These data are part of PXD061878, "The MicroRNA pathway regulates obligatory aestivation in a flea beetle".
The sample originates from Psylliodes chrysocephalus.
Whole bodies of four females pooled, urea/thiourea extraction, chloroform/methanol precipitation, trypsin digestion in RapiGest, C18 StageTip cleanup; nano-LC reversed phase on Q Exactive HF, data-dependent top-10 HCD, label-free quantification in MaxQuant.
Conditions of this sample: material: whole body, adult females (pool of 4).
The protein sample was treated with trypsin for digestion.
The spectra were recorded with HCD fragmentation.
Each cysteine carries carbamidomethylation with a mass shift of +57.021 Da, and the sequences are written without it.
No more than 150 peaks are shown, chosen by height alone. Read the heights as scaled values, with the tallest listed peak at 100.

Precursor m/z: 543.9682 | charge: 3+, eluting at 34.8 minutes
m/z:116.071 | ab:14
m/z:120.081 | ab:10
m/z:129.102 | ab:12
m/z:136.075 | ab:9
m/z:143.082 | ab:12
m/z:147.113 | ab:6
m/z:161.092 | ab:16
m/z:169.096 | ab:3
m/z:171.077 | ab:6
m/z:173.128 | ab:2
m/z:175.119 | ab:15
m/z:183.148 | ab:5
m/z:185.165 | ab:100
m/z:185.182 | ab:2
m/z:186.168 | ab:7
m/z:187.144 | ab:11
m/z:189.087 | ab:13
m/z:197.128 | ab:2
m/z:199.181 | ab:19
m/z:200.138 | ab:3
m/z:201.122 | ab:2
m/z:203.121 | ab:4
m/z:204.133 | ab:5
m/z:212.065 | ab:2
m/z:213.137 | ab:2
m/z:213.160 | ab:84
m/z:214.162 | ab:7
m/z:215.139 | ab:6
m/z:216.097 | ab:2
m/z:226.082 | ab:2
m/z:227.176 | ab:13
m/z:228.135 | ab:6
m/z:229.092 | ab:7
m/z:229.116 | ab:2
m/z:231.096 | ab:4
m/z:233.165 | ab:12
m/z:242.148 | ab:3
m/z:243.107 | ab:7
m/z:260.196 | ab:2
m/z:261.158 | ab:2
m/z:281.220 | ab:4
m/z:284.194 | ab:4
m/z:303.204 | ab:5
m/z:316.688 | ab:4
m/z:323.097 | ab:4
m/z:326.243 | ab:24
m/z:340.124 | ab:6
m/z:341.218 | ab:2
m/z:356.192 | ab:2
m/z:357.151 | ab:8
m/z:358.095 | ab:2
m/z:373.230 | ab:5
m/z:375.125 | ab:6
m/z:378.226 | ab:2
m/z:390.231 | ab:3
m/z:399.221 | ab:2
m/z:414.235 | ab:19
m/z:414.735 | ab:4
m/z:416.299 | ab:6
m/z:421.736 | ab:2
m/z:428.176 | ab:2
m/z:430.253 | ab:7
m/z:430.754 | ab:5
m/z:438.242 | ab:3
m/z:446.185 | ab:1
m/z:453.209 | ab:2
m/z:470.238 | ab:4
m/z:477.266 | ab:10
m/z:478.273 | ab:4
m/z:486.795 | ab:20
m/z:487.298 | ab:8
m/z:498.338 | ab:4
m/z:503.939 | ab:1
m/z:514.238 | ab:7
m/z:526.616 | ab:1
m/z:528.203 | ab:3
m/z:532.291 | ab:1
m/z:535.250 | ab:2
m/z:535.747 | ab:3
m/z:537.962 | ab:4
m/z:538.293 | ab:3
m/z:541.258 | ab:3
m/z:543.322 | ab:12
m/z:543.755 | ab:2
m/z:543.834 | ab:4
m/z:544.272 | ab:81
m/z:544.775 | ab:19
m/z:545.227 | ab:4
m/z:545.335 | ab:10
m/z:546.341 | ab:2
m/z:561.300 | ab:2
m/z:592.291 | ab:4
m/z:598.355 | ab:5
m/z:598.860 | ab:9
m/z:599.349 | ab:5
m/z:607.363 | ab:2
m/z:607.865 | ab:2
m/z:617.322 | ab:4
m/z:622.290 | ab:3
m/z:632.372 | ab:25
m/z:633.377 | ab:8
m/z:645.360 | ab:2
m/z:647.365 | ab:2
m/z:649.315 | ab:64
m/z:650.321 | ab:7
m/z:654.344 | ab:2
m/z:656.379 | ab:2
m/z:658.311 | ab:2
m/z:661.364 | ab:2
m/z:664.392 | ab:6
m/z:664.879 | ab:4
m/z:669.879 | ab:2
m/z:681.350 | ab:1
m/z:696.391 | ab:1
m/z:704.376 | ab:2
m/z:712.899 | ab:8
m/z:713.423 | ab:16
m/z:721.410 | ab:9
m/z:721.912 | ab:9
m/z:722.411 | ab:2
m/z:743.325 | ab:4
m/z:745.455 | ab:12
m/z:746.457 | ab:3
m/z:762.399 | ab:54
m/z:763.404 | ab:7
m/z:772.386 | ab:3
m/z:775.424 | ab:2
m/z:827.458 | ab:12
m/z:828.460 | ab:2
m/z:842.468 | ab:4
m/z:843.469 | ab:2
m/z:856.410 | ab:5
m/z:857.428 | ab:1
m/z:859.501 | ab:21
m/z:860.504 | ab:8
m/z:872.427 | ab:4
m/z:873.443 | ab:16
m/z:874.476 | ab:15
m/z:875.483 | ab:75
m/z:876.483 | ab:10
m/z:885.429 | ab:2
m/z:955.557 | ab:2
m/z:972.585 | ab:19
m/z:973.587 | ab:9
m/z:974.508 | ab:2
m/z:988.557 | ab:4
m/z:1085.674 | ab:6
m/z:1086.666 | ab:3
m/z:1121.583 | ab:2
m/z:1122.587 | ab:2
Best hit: STNNQILNLSELKR
Confidence in the match: 0.99
Competing matches: none close
Modified residues: none; Calculated mass: 1628.8846 Da; Precursor mass error: -1.1 ppm; Explained intensity: 24%; Protein match: NADH dehydrogenase [ubiquinone] 1 alpha subcomplex subunit 9, mitochondrial (PSYICH_LOCUS11014, A0A9P0GI26); Location: 30-43; Termini: one end was not made by the enzyme; Residues the ladder does not order: S1-T2, S10-E11, L12-K13
Assigned peaks:
161.09: a2
171.08: b2-H2O
175.12: y1
189.09: b2
200.14: y3-NH3++
316.69: y5++
341.22: int(ILN)
356.19: int(NQI)
357.15: int(NNQ)
373.23: y6++
416.30: y3
421.74: y7-NH3++
430.25: y7++
430.75: y7++ iso1
470.24: int(NNQI)
486.80: y8++
487.30: y8++ iso1
528.20: b5-NH3
537.96: precursor-H2O+++
538.29: precursor-H2O+++ iso1
598.36: y10-H2O++
598.86: y10-NH3++
607.36: y10++
607.87: y10++ iso1
632.37: y5
633.38: y5 iso1
658.31: b6
664.39: y11++
712.90: y12-NH3++
721.41: y12++
721.91: y12++ iso1
722.41: y12++ iso2
745.46: y6
746.46: y6 iso1
842.47: y7-NH3
843.47: y7-NH3 iso1
859.50: y7
860.50: y7 iso1
955.56: y8-NH3
972.59: y8
973.59: y8 iso1
1085.67: y9